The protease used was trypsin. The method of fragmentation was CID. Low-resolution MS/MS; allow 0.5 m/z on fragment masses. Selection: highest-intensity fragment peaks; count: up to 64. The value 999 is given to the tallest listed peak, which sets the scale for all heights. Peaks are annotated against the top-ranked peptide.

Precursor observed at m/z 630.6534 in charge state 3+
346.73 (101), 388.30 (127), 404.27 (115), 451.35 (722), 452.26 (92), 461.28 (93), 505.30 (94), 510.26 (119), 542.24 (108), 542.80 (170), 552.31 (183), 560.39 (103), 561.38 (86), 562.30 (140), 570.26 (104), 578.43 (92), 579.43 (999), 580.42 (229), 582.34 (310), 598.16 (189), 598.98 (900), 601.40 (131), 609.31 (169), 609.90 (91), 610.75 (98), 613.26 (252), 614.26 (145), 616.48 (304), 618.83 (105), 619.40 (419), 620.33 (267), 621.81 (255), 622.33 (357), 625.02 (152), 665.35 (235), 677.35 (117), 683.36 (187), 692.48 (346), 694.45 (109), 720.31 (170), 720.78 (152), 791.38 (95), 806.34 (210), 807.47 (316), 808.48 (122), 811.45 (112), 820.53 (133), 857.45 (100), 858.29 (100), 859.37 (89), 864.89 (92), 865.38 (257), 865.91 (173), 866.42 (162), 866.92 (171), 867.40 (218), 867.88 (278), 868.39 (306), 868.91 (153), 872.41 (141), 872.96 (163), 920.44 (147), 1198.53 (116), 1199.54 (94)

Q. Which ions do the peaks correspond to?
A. 451.35 y1 | 580.42 y2 | 694.45 y3 | 808.48 y4 | 692.48 b4 | 807.47 b5 | 404.27 b5 2+ | 598.98 b8 2+ | 720.31 b10 2+ | 542.24 y6 2+ or b7 2+ | 625.02 p-H2O 3+ | 452.26 y1 M+1

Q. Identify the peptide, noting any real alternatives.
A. (tmtpro)-NSDADFQNNEK(tmtpro)
Confidence in the match: confident, 99%
Could also be: n/a

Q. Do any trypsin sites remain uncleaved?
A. Count: 0.